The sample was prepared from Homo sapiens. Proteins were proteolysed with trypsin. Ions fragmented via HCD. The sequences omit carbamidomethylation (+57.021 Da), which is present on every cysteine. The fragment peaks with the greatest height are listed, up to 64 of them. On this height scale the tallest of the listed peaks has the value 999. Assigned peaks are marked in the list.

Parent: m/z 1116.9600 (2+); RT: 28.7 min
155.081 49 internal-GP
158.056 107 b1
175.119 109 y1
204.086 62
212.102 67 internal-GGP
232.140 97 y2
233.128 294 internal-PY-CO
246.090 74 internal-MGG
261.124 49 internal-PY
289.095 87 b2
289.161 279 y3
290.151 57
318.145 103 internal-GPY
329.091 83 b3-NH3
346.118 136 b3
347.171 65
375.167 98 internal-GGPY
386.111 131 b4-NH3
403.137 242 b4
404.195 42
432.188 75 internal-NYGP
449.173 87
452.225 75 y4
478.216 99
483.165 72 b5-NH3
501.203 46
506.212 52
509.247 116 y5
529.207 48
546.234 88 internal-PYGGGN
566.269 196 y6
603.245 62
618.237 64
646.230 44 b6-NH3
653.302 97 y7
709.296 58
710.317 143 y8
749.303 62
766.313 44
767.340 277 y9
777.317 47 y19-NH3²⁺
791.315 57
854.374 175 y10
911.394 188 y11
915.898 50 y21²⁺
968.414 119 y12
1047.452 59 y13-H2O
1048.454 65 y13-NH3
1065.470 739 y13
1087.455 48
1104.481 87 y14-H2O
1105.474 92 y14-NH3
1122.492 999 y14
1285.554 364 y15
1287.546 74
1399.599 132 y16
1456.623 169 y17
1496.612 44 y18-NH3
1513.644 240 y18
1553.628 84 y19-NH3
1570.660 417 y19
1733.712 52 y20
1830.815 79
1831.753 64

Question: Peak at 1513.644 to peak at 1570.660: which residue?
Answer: The distance between the peaks is 57.016, which fits the residue mass of glycine (G), 57.021.

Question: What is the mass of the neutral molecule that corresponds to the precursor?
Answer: 2231.905 Da = 2 × (m/z − 1.00728).

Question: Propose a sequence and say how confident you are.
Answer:
1. (carb)-NMGGPYGGGNYGPGGSGGSGGYGGR (confidence 99%)

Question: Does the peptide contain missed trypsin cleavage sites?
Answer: None.

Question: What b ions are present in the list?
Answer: b1, b2, b3 and b4.

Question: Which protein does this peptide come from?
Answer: Heterogeneous nuclear ribonucleoproteins A2/B1 (HNRNPA2B1, P22626), residues 326 to 350.

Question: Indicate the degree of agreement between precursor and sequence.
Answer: The m/z should be 1116.9592 in theory, so the error is +0.7 ppm.